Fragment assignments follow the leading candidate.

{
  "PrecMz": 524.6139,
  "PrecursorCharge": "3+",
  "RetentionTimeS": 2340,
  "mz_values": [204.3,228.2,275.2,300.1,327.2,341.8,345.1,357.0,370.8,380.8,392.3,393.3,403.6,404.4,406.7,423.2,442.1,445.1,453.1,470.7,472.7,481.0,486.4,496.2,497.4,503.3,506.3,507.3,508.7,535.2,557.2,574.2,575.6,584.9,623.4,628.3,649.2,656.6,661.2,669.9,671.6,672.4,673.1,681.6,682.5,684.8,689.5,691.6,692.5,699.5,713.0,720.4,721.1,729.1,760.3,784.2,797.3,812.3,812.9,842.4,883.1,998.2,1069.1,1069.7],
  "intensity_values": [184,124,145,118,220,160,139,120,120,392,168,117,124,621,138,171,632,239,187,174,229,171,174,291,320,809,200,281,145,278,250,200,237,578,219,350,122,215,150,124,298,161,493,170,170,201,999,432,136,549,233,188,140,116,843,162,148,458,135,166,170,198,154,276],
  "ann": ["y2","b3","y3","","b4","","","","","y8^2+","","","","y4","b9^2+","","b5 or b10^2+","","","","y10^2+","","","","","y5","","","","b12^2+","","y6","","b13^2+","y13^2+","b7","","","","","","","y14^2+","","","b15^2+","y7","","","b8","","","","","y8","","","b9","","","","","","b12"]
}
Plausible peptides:
  GGLVDSVALADAVEAGK | very strong, 99%
Formula: C67H114N18O25; Calculated mass: 1570.8203 Da; Mass error: -0.2 ppm; Explained intensity: 54%; Bond coverage: 11 of 16; From protein: D-lactate dehydrogenase (ldhA, A0A136WBX3); Location: 232-248; Neutral mass: 1570.820 Da

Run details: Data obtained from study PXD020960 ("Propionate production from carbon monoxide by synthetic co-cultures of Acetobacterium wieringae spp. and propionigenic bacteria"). Species listed for the study: Acetobacterium wieringae and Anaerotignum neopropionicum DSM 3847. The sample: strain: Acetobacterium wieringae strain JM + Anaerotignum neopropionicum DSM 3847; material: cell pellet; treatment: carbon monoxide with 20 mM acetate; medium: basal medium with 1 mM formate, 0.1 g/L yeast extract, 20 mM acetate, CO/N2/CO2 (50:30:20) headspace; time: day 15; extract: SDS lysate, in-gel trypsin digest; fraction: gel slice 3. enzyme=trypsin. The mass spectrometer used was LTQ Orbitrap, with CID as the fragmentation method. The fragment scans are low resolution (about ±0.5 m/z).